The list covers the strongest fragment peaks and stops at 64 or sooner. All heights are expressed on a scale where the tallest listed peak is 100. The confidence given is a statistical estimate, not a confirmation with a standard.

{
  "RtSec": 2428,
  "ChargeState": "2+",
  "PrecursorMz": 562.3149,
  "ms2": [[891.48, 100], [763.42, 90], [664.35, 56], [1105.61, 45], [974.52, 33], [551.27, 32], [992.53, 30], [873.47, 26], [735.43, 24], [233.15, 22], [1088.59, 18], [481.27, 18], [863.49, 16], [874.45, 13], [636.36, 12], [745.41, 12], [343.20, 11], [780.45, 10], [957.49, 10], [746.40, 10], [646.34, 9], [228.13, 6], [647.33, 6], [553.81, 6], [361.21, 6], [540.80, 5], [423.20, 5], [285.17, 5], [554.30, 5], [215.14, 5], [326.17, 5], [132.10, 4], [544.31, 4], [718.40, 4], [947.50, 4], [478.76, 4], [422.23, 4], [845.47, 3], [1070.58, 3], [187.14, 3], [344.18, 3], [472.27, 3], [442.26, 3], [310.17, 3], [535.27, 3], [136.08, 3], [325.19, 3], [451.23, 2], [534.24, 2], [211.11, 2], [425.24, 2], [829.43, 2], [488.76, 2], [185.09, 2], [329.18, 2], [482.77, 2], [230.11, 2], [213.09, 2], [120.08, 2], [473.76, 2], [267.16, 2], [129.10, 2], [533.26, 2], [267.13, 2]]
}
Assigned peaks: 132.10 [y1]; 233.15 [y2]; 361.21 [y3]; 285.17 [b2]; 422.23 [b3]; 551.27 [b4]; 664.35 [b5]; 763.42 [b6]; 891.48 [b7]; 992.53 [b8]; 215.14 [y2-H2O]; 343.20 [y3-H2O]; 344.18 [y3-NH3]; 442.26 [y4-H2O]; 267.16 [b2-H2O]; 533.26 [b4-H2O]; 534.24 [b4-NH3]; 267.13 [b4-H2O++]; 646.34 [b5-H2O]; 647.33 [b5-NH3]; 745.41 [b6-H2O]; 746.40 [b6-NH3]; 873.47 [b7-H2O]; 874.45 [b7-NH3]; 974.52 [b8-H2O]; 636.36 [a5]; 735.43 [a6]; 863.49 [a7]; 553.81 [precursor-NH3++]; 228.13 [int(VQ)]; 230.11 [int(QT)]; 329.18 [int(VQT)]
Rank 1: QRHEIVQTL
Certainty: high
Alternatives: none close
Molecular formula: C48H82N16O15 | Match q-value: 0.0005 | Organism: Homo sapiens

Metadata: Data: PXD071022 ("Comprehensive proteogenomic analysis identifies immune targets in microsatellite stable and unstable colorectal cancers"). The specimen is from Homo sapiens. The sample: material: primary tumor tissue (colon); clinical group: colorectal adenocarcinoma; extract: HLA class I peptides (W6/32 immunoprecipitation). Sample preparation did not include digestion with a protease. The instrument was Orbitrap Ascend.